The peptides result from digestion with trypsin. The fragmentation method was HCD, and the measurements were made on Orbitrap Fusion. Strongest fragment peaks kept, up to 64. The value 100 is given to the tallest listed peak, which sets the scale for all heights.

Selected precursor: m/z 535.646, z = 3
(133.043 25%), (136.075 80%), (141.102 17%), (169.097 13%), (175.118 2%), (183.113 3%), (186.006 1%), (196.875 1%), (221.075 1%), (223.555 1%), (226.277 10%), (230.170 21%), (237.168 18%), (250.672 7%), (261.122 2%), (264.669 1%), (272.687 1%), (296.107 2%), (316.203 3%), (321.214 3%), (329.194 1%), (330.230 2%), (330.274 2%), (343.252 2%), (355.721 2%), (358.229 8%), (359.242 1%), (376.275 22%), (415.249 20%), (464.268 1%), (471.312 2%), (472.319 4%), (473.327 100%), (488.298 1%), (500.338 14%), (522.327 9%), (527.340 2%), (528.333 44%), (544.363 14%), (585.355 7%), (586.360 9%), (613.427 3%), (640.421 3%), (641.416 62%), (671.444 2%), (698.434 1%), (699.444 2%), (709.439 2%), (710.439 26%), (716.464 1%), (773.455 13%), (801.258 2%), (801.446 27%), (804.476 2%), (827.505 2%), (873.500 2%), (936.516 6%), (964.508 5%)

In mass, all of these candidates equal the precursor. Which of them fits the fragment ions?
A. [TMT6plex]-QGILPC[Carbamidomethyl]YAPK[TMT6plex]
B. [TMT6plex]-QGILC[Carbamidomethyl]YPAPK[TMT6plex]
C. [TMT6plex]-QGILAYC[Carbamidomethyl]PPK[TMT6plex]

B, peptide [TMT6plex]-QGILC[Carbamidomethyl]YPAPK[TMT6plex]. Count of matched b and y ions: 10 for A, 13 for B and 8 for C.

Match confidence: firm
Fragment annotation:
376.275  y1+
473.327  y2+
237.168  y2++
544.363  y3+
272.687  y3++
321.214  y4++
804.476  y5+
358.229  b1+
415.249  b2+
528.333  b3+
641.416  b4+
801.446  b5+
964.508  b6+
527.340  y3-NH3+
330.230  a1+
500.338  a3+
773.455  a5+
936.516  a6+
141.102  int(PA-CO)
169.097  int(PA)
261.122  int(YP)
133.043  immonium C(cam)
136.075  immonium Y
230.170  tag ion